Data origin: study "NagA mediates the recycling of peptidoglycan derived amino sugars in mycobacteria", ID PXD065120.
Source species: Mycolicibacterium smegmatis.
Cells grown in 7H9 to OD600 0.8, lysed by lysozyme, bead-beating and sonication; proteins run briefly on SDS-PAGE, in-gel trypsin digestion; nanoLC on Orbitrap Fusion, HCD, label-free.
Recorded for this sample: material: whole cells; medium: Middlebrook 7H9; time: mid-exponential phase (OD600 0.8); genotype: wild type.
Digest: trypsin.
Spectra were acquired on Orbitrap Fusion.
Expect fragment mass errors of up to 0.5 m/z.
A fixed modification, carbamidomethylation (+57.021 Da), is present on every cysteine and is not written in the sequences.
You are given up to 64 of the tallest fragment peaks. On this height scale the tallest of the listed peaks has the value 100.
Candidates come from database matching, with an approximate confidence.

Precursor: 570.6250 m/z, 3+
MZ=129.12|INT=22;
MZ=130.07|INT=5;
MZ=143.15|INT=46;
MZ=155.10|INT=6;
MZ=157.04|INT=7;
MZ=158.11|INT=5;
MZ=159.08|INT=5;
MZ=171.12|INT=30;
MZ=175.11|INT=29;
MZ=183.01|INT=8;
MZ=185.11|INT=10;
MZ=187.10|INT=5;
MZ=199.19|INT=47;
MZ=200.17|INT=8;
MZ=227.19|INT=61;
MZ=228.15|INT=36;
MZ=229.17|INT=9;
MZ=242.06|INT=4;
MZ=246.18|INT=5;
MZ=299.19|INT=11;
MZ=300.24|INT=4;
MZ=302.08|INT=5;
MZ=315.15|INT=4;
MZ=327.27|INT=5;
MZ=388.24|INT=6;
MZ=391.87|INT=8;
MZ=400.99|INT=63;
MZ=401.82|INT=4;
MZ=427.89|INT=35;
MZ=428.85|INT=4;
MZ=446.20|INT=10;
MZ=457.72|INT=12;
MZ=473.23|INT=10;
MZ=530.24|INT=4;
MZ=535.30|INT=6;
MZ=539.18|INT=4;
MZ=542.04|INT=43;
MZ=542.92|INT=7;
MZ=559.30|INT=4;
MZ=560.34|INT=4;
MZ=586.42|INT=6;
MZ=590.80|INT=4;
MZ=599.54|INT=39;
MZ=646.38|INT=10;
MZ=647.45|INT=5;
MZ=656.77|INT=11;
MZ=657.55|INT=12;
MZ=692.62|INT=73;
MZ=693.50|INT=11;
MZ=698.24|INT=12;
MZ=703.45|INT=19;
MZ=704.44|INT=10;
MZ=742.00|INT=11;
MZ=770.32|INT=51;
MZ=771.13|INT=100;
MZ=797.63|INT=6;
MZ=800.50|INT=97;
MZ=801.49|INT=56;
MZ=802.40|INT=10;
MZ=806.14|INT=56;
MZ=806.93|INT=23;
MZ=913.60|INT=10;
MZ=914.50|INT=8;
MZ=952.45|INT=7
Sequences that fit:
  VAGVADDLDRYFAAAR (99%)
Chemical formula: C75H116N22O24
Error: -0.1 ppm
Intensity explained: 38%
Backbone bonds with an ion: 14 of 15
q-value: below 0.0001
Protein match: 5-methyltetrahydropteroyltriglutamate--homocysteine methyltransferase (metE, A0R6Q9)
Measured neutral mass: 1708.853 Da
Assignments:
MZ=129.12|INT=22 none;
MZ=130.07|INT=5 none;
MZ=143.15|INT=46 a2;
MZ=155.10|INT=6 none;
MZ=157.04|INT=7 y1-H2O;
MZ=158.11|INT=5 none;
MZ=159.08|INT=5 y3 2+;
MZ=171.12|INT=30 b2;
MZ=175.11|INT=29 y1;
MZ=183.01|INT=8 none;
MZ=185.11|INT=10 none;
MZ=187.10|INT=5 none;
MZ=199.19|INT=47 none;
MZ=200.17|INT=8 none;
MZ=227.19|INT=61 none;
MZ=228.15|INT=36 none;
MZ=229.17|INT=9 none;
MZ=242.06|INT=4 none;
MZ=246.18|INT=5 y2;
MZ=299.19|INT=11 y3-H2O or a4;
MZ=300.24|INT=4 none;
MZ=302.08|INT=5 none;
MZ=315.15|INT=4 none;
MZ=327.27|INT=5 b4;
MZ=388.24|INT=6 y4;
MZ=391.87|INT=8 none;
MZ=400.99|INT=63 none;
MZ=401.82|INT=4 none;
MZ=427.89|INT=35 y7 2+;
MZ=428.85|INT=4 none;
MZ=446.20|INT=10 none;
MZ=457.72|INT=12 none;
MZ=473.23|INT=10 none;
MZ=530.24|INT=4 none;
MZ=535.30|INT=6 y5;
MZ=539.18|INT=4 none;
MZ=542.04|INT=43 y9 2+;
MZ=542.92|INT=7 none;
MZ=559.30|INT=4 none;
MZ=560.34|INT=4 none;
MZ=586.42|INT=6 none;
MZ=590.80|INT=4 none;
MZ=599.54|INT=39 y10 2+;
MZ=646.38|INT=10 none;
MZ=647.45|INT=5 none;
MZ=656.77|INT=11 y11 2+;
MZ=657.55|INT=12 none;
MZ=692.62|INT=73 y12 2+;
MZ=693.50|INT=11 none;
MZ=698.24|INT=12 y6;
MZ=703.45|INT=19 none;
MZ=704.44|INT=10 none;
MZ=742.00|INT=11 y13 2+;
MZ=770.32|INT=51 y14 2+;
MZ=771.13|INT=100 none;
MZ=797.63|INT=6 none;
MZ=800.50|INT=97 none;
MZ=801.49|INT=56 none;
MZ=802.40|INT=10 none;
MZ=806.14|INT=56 y15 2+;
MZ=806.93|INT=23 none;
MZ=913.60|INT=10 none;
MZ=914.50|INT=8 none;
MZ=952.45|INT=7 none